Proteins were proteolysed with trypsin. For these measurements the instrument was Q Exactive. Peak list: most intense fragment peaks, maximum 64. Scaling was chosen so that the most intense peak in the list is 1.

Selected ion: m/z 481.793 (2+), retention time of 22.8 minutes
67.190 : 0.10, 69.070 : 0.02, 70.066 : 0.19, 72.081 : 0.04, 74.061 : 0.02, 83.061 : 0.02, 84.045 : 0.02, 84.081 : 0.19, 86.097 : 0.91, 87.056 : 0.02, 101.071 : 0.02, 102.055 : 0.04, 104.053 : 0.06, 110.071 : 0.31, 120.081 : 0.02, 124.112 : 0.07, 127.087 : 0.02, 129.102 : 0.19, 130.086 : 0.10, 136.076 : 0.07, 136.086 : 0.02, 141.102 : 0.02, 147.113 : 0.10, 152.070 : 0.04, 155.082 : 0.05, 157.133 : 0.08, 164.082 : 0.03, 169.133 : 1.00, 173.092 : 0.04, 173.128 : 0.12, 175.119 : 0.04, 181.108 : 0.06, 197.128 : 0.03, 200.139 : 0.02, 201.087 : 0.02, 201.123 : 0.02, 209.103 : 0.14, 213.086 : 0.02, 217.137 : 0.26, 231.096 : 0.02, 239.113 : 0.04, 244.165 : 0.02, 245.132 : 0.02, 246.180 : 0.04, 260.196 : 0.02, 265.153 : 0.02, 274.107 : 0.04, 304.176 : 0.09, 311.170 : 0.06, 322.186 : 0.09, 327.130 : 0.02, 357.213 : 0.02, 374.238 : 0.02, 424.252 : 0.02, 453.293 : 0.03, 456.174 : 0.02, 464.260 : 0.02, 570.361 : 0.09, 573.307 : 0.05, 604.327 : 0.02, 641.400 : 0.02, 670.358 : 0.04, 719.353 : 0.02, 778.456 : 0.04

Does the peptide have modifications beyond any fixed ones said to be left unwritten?
No modifications to list.

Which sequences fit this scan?
ALHAPVNLK, confident

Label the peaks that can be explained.
y1 +K (147.113), y2 +L (260.196), y3 +N (374.238), y5 +PV (570.361), y6 +A (641.400), y7 +H (778.456), b3 +ALH (322.186), y1-H2O (129.102), y1-NH3 (130.086), y3-NH3 (357.213), b3-H2O (304.176), a2 (157.133), int(PVN) (311.170), int(PVNL) (424.252), immonium P (70.066), immonium V (72.081), immonium K-NH3 (84.081), immonium L/I (86.097), immonium N (87.056), immonium H (110.071)

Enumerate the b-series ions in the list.
b3.

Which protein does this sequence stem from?
Farnesyl diphosphate synthase (BG04_1373, A0A0B6AJ33), residues 27 to 35.

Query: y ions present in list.
y1, y2, y3, y5, y6 and y7.